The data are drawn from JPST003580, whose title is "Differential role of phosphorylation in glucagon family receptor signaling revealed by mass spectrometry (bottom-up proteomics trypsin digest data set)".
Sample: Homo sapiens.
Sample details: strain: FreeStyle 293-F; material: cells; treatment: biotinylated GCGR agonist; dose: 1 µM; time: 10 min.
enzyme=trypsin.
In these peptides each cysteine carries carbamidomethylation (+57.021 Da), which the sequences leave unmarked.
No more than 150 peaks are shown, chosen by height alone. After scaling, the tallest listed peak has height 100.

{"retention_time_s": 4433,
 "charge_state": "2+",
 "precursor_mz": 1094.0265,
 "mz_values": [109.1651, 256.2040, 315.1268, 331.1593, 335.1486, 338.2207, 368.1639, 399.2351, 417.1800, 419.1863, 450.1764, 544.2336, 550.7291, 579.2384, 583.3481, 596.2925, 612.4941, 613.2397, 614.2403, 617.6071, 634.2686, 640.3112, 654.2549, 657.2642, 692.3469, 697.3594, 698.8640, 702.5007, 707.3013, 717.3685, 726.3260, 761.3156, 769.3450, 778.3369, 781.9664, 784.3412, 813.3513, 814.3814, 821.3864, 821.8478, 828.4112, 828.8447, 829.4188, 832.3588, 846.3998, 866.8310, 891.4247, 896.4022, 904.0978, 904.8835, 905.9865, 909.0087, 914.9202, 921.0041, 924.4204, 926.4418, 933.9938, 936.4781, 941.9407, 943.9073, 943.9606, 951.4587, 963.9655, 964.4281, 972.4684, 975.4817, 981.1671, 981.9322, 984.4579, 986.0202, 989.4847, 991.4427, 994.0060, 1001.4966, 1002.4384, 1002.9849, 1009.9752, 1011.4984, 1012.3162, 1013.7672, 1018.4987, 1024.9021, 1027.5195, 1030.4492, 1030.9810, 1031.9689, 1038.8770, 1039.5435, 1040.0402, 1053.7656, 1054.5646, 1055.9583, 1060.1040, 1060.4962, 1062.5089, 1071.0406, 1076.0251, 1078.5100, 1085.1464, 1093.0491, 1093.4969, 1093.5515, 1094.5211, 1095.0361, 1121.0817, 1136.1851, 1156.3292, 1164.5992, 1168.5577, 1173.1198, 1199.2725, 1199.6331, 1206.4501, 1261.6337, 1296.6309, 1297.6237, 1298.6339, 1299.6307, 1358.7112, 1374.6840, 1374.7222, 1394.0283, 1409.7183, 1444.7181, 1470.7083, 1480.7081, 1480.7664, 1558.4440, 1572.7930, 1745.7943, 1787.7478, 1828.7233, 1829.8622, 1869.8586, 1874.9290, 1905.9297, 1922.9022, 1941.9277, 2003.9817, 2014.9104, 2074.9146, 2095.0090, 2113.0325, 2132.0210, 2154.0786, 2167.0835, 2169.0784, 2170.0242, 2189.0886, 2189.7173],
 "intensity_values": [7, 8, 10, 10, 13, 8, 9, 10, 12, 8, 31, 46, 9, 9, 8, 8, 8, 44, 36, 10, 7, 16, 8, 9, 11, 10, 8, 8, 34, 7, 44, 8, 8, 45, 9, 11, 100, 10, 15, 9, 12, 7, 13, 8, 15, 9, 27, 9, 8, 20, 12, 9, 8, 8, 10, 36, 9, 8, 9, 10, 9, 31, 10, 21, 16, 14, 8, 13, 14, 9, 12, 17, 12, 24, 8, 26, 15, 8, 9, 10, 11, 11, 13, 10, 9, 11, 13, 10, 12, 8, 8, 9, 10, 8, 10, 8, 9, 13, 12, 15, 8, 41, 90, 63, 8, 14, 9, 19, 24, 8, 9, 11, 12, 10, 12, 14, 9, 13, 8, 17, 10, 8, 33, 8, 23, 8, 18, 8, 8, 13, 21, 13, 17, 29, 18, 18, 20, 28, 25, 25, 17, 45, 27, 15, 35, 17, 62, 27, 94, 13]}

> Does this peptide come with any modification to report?
No, nothing to report.

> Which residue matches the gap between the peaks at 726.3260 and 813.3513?
Spacing 87.0253 -> serine (S), residue mass 87.0320.

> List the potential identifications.
AQDSAAYAIQELLSIYDCR (confidence 99%)

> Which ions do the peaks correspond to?
ion	m/z
y6	813.3513
b6	544.2336
b8	778.3369
y5	726.3260
y4	613.2397
y7	926.4418
y4 M+1	614.2403
b7	707.3013
y11	1409.7183
y3	450.1764
b9	891.4247
y9	1168.5577
y12	1480.7664
b13	1374.6840
y10-NH3++	640.3112
y10 M+1	1297.6237
y2	335.1486
y10 M+3	1299.6307
y10	1296.6309
b3	315.1268
y8	1039.5435
y10 M+2	1298.6339
b14-NH3	1444.7181
b10-NH3	1002.4384
b8-NH3	761.3156